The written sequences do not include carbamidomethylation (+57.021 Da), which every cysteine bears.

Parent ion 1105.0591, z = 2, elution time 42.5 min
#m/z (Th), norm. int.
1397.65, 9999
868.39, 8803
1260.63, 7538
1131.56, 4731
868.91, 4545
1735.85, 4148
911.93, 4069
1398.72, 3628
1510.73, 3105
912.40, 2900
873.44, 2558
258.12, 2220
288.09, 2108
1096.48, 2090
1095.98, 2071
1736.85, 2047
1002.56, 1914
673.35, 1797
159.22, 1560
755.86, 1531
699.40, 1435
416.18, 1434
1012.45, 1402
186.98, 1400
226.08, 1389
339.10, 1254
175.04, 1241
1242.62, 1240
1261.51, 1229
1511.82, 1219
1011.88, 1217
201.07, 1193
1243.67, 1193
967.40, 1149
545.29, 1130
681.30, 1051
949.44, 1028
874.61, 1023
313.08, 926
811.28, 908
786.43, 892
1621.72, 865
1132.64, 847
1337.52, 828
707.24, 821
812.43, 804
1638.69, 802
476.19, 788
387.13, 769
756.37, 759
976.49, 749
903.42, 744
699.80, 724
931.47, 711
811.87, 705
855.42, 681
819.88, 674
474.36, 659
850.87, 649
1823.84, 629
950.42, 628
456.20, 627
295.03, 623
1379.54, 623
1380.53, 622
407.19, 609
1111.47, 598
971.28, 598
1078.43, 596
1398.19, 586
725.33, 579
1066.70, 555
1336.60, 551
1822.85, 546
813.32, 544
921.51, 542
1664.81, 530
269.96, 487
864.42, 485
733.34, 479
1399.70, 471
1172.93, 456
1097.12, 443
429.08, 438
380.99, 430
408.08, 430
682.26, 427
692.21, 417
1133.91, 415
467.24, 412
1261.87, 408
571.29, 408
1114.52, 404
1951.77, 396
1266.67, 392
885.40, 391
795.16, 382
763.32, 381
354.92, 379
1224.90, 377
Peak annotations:
175.04  y(1)
288.09  y(2)
416.18  y(3)
545.29  y(4)
673.35  y(5)
786.43  y(6)
873.44  y(7)
1002.56  y(8)
1131.56  y(9)
1260.63  y(10)
1397.65  y(11)
1510.73  y(12)
755.86  y(12)^2+
1638.69  y(13)
819.88  y(13)^2+
1735.85  y(14)
868.39  y(14)^2+
1822.85  y(15)
911.93  y(15)^2+
976.49  y(16)^2+
1012.45  y(17)^2+
186.98  b(2)
258.12  b(3)
387.13  b(4)
571.29  b(6)
949.44  b(9)
1078.43  b(10)
1336.60  b(12)
1664.81  b(15)
855.42  y(7)-18
1114.52  y(9)-17
1242.62  y(10)-18
1621.72  y(13)-17
967.40  y(16)-18^2+
456.20  b(5)-18
681.30  b(7)-18
931.47  b(9)-18
921.51  a(9)
699.40  b(7) or y(11)^2+
1095.98  p-18^2+
874.61  y(7) iso1
950.42  b(9) iso1
1132.64  y(9) iso1
1243.67  y(10)-18 iso1
1261.51  y(10) iso1
1511.82  y(12) iso1
1736.85  y(14) iso1
1823.84  y(15) iso1
Match: SVAESPQLHEEESLKEQLR (prob. 99%)
Mods: none
Elemental formula: C93H153N27O35
Theoretical neutral mass: 2208.1022 Da
Mass error: +0.6 ppm
Cleavages seen: 17 of 18
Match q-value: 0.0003
Neutral mass: 2208.104 Da
Residues whose order the peaks leave open: S1-V2

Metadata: Digestion was done with trypsin. Fragment ions were generated by HCD. Fragment tolerance: 0.5 m/z.